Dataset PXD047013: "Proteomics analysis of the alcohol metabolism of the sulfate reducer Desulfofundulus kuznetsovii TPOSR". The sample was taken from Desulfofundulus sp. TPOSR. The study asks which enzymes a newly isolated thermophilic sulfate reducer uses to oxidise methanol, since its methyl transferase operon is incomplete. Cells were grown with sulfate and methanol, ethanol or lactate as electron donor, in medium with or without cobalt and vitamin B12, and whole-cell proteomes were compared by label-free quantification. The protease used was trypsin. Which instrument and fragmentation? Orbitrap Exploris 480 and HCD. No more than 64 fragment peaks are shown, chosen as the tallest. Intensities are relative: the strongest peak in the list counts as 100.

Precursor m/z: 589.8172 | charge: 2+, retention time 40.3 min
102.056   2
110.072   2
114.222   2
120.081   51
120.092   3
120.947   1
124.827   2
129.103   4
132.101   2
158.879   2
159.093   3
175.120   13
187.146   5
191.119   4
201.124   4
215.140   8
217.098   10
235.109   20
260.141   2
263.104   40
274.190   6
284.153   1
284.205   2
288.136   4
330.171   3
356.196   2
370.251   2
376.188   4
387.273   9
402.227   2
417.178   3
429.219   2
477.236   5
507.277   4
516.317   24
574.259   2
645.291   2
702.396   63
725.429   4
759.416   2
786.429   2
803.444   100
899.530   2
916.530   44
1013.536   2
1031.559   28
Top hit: FDITWELVR [very high]
Modified residues: none | Monoisotopic mass: 1177.6132 Da | Precursor mass error: +5.7 ppm | Bond coverage: 8 of 8 | Precursor neutral mass: 1177.620 Da | Residues whose order the peaks leave open: none
Ion assignments: y6 = 803.444; y5 = 702.396; immonium F = 120.081; y7 = 916.530; b2 = 263.104; y8 = 1031.559; y4 = 516.317; a2 = 235.109; y1 = 175.120; y3 = 387.273; int IT = 215.140; y2 = 274.190; b4 = 477.236; int IT-28 = 187.146; b3 = 376.188; int TW = 288.136; y8-18^2 = 507.277; immonium W = 159.093; int TWE = 417.178; y6^2 = 402.227; int TW-28 = 260.141; y8-18 = 1013.536; immonium E = 102.056